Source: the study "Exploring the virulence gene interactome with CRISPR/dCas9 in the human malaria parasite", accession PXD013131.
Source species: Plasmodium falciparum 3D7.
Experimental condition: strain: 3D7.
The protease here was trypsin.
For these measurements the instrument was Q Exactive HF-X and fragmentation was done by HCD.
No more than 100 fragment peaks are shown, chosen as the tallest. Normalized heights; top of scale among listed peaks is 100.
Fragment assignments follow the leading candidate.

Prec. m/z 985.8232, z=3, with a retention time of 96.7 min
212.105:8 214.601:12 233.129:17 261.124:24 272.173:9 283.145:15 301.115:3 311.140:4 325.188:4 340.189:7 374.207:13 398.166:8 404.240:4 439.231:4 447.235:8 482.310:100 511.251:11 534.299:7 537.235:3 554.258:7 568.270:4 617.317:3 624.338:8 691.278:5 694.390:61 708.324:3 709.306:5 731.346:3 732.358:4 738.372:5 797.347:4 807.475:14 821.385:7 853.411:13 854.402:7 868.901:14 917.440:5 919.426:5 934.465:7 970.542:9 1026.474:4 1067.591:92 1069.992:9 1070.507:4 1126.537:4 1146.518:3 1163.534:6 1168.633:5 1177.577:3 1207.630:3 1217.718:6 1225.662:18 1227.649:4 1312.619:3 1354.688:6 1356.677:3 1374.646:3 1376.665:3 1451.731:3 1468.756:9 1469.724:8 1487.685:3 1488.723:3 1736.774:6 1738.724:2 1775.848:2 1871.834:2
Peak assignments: y2 (272.173) | y4 (482.310) | y6 (694.390) | y7 (807.475) | y7²⁺ (404.240) | y8 (970.542) | y9 (1067.591) | y9²⁺ (534.299) | y10 (1168.633) | y11 (1225.662) | y13 (1468.756) | b2 (311.140) | b7 (821.385) | b8 (934.465) | b10 (1163.534) | b12 (1374.646) | y13-NH3 (1451.731) | b6-NH3 (691.278) | b8-NH3 (917.440) | b10-NH3 (1146.518) | b13-H2O (1469.724) | b17-NH3 (1871.834) | a2 (283.145) | int PN (212.105) | int PY-CO (233.129) | int PY (261.124) | int DAN (301.115) | int PNL (325.188) | int PYL (374.207) | int PDAN (398.166) | int PNLN (439.231) | int PDANL (511.251) | int PNLNE (568.270) | int PDANLI (624.338)
Best candidate: YFPDANLINDPNLNEGTPYLPDPLPR, 99%
Modified residues: none
Formula: C135H199N33O42
Calculated monoisotopic mass: 2954.4450 Da
Error: +0.9 ppm
Matched intensity: 75%
Bonds covered: 14 of 25
Protein: Serine/threonine-protein phosphatase PGAM5, mitochondrial (PF3D7_0413500, Q8I1V2)
Protein positions: 171-196
Taxon: Plasmodium falciparum
Precursor neutral mass: 2954.448 Da
Residues the ladder does not order: Y1-F2, P3-L7, N9-D10, P11-N12, N14-E15, P21-D22, P23-L24, P25-R26